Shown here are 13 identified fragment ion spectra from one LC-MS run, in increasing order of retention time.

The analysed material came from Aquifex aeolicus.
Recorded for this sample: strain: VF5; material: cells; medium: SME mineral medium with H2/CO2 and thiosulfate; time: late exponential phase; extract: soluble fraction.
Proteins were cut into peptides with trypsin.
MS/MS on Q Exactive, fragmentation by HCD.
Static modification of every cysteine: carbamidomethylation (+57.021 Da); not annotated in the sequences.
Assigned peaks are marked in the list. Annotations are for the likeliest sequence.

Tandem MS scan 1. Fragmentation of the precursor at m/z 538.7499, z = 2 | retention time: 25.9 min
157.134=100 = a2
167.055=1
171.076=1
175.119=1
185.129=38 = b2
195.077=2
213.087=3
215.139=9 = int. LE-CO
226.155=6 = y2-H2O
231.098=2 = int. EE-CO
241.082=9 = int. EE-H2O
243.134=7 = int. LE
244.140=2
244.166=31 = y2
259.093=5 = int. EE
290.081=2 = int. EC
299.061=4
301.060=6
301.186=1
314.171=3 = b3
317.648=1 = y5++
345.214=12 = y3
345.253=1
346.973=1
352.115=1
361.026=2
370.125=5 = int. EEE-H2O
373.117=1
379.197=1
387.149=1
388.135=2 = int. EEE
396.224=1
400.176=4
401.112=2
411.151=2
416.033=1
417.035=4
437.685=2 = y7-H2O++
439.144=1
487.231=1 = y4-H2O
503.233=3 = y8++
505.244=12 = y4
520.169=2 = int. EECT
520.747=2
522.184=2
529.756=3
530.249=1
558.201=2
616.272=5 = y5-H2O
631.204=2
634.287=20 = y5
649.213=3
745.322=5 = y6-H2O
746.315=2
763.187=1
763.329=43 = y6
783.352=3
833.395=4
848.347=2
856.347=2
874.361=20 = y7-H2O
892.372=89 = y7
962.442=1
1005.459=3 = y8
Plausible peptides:
1. ALEEECTPK 99%
Calculated monoisotopic mass: 1075.4856 Da
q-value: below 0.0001

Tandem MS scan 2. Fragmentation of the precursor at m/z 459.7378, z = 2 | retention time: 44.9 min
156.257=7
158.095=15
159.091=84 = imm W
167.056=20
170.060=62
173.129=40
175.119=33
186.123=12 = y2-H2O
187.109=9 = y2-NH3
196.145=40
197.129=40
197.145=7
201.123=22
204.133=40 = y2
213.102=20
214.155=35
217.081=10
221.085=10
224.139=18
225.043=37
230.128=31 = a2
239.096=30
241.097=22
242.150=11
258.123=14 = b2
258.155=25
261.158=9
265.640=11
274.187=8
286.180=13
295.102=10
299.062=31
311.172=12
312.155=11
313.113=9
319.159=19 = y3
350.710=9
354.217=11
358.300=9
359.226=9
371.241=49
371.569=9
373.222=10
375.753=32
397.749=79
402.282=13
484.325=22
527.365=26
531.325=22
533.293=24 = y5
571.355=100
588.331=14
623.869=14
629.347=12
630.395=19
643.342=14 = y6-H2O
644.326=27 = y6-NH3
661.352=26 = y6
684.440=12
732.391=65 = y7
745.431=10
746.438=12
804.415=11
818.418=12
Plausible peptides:
1. WAQTLDGK 99%
Calculated monoisotopic mass: 917.4607 Da
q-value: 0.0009

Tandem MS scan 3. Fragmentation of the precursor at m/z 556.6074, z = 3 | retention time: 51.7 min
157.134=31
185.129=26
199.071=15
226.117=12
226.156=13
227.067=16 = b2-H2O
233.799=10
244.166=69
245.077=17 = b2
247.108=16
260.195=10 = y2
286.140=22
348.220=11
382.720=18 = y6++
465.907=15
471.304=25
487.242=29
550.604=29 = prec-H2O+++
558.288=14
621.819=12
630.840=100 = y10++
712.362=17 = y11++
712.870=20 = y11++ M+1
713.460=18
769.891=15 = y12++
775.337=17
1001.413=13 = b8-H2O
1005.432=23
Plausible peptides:
1. EDYPQRDDKNFLK 90%
Calculated monoisotopic mass: 1666.7951 Da
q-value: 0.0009

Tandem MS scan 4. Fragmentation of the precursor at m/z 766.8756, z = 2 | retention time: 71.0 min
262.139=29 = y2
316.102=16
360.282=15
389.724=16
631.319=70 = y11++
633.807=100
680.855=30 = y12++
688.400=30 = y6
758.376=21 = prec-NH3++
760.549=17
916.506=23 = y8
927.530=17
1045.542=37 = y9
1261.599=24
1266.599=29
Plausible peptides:
1. GDVSEEEVKNALDK 90%
Calculated monoisotopic mass: 1531.7366 Da
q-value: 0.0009

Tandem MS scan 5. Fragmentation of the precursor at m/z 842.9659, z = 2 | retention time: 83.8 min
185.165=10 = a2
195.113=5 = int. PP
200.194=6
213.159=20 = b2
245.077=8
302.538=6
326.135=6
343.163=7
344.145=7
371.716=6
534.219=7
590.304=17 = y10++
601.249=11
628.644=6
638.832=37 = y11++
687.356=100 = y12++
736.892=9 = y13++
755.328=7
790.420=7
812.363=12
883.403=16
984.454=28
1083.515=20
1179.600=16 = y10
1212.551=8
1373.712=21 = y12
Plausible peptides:
1. VIVPPPTTYEDAVKR 90%
Calculated monoisotopic mass: 1683.9196 Da
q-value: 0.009
Likely interfering peptide: EDVQEVTAGYECGVK, charge 2, m/z 842.38; its peaks: b2 at 245.077, b3 at 344.145, b5 at 601.249, y7 at 812.363, y8 at 883.403, y10 at 1083.515, y11 at 1212.551

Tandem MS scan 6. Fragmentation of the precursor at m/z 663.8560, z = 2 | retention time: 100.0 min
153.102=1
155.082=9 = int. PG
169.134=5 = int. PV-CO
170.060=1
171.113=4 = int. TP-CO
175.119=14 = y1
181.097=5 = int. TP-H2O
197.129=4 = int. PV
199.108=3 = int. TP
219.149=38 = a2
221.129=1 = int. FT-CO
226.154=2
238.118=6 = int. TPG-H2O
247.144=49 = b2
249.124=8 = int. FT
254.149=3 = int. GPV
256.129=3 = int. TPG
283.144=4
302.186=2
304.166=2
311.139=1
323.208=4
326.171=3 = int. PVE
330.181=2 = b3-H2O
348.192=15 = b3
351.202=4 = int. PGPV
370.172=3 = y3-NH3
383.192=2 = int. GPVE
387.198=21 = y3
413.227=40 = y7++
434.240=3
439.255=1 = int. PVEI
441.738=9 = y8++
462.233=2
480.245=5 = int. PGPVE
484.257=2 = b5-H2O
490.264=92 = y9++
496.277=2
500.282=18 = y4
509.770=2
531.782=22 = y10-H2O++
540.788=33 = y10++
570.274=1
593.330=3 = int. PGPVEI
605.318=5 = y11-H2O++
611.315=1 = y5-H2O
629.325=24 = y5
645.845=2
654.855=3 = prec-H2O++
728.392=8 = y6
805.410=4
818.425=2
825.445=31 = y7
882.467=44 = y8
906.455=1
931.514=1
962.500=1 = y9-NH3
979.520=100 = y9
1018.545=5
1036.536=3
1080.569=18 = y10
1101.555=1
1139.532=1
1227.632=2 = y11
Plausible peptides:
1. VFTPGPVEIPDR 99%
Calculated monoisotopic mass: 1325.6980 Da
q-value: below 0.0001

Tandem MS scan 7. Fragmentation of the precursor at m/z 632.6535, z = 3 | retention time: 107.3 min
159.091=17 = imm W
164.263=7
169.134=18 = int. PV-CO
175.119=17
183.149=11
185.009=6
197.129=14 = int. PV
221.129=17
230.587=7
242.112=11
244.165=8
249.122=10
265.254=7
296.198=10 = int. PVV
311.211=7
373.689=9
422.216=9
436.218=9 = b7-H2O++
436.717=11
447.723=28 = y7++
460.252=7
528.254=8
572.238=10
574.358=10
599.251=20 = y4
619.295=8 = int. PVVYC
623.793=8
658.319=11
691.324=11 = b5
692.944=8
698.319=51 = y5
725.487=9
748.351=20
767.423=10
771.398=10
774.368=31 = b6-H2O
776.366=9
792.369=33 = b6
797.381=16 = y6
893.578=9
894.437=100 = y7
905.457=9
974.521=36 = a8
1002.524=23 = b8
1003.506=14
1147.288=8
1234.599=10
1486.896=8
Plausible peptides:
1. QRYWGTPIPVVYCEK 90%
Calculated monoisotopic mass: 1894.9400 Da
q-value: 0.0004

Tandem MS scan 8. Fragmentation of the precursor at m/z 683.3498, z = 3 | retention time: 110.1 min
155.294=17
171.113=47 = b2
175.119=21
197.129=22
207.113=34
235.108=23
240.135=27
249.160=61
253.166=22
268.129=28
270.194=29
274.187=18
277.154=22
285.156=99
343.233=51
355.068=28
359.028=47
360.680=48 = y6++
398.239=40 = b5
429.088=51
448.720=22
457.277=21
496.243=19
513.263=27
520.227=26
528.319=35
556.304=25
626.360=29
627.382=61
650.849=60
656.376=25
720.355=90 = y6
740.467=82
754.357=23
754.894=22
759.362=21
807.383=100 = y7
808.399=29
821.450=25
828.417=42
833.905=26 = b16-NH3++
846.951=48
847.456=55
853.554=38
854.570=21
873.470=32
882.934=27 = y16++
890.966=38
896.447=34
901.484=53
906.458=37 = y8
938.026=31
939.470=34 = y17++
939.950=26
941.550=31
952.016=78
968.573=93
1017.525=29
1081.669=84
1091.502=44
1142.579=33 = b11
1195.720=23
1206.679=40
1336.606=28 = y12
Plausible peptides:
1. VAIGGWKEETAVSPEEFAK 90%
Calculated monoisotopic mass: 2047.0262 Da
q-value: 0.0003

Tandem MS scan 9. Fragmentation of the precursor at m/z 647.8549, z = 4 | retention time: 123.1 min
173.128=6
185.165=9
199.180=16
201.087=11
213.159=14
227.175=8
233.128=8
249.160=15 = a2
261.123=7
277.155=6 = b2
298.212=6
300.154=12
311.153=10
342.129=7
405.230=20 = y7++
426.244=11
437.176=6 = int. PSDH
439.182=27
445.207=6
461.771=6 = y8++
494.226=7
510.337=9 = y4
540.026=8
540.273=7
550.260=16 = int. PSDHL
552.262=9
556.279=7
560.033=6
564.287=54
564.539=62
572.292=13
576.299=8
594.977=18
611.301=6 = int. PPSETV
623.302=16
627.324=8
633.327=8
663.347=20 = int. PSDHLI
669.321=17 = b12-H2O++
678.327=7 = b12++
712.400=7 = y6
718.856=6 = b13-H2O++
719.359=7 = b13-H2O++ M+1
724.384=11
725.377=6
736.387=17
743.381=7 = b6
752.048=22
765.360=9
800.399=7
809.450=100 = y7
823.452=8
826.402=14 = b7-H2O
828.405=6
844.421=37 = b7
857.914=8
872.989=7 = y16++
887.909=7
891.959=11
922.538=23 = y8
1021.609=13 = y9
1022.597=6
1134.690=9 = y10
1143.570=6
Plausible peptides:
1. YLIHSETPPSETVLVLPSDHLIK 90%
Calculated monoisotopic mass: 2587.3898 Da
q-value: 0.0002

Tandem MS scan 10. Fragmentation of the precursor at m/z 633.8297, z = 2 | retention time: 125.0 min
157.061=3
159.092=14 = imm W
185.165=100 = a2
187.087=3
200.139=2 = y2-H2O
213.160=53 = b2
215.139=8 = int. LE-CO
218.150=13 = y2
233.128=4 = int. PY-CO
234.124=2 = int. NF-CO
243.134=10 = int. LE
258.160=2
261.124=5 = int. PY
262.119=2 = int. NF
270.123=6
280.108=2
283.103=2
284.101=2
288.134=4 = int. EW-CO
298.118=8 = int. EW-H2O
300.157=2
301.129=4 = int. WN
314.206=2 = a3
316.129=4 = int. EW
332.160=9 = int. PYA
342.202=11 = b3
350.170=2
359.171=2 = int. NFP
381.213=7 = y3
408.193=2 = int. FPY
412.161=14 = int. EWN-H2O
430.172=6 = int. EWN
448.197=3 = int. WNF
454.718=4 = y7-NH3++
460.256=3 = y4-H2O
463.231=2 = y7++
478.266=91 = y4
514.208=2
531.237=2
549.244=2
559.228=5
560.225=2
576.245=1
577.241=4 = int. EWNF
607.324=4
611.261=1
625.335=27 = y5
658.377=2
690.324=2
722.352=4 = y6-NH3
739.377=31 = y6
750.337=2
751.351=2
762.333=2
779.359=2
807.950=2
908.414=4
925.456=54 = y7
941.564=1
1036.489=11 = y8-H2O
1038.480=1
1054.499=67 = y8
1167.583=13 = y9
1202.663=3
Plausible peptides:
1. VLEWNFPYAK 99%
Calculated monoisotopic mass: 1265.6445 Da
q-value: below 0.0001

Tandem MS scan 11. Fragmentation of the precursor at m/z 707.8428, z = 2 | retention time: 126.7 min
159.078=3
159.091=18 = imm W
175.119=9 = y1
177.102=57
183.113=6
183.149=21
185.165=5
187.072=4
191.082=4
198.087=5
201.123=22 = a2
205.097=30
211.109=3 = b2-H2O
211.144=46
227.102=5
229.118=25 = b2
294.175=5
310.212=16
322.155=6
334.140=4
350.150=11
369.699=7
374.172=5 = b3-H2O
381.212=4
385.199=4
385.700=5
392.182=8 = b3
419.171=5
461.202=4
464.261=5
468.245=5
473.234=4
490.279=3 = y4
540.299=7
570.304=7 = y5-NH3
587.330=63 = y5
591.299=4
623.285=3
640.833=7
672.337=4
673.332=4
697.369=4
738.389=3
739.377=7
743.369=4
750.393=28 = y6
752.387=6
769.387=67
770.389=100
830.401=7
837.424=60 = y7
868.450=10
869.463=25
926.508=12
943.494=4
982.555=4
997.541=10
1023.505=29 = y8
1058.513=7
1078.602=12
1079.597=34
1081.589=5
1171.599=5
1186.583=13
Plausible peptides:
1. EVYWSYPPAFR 99%
Calculated monoisotopic mass: 1413.6717 Da
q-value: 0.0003
Likely interfering peptide: GFEPLVPGFSYAK, charge 2, m/z 706.37; its peaks: b2 at 205.097, b3 at 334.140, y3 at 381.212, y4 at 468.245, y6 at 672.337, y7 at 769.387

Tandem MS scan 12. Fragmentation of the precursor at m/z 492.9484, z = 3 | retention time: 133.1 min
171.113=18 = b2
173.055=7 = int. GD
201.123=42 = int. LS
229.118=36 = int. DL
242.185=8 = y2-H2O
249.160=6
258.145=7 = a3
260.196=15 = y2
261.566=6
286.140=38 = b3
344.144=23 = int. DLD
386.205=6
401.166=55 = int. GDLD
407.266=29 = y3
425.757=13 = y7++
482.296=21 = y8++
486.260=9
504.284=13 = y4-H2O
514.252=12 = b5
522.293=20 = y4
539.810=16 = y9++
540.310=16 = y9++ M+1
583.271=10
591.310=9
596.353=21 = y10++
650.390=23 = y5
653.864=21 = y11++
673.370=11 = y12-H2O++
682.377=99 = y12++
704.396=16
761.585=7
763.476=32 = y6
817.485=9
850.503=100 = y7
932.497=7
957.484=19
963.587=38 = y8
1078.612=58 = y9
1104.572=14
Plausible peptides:
1. IGDLDLSLKDFLK 99%
Calculated monoisotopic mass: 1475.8235 Da
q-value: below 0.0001

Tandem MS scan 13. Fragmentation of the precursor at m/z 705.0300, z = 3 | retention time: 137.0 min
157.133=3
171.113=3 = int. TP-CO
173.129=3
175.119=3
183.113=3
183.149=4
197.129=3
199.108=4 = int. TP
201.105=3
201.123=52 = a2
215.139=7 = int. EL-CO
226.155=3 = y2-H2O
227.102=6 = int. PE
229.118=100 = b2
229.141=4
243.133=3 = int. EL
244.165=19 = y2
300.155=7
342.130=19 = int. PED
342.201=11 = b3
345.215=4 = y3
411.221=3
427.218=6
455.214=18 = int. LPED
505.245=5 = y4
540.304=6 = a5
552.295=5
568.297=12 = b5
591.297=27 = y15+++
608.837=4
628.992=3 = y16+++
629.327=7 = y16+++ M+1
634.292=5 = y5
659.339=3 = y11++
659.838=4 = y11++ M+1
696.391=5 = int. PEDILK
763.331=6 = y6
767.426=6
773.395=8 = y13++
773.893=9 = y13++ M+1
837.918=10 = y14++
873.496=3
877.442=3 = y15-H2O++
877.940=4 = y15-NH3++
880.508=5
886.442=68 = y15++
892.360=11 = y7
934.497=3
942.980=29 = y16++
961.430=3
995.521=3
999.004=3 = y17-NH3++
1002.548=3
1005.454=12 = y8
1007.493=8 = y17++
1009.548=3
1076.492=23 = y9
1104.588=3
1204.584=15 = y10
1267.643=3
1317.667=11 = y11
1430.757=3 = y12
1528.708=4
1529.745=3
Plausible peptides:
1. VELPEDILKALEEECTPK 99%
Calculated monoisotopic mass: 2112.0660 Da
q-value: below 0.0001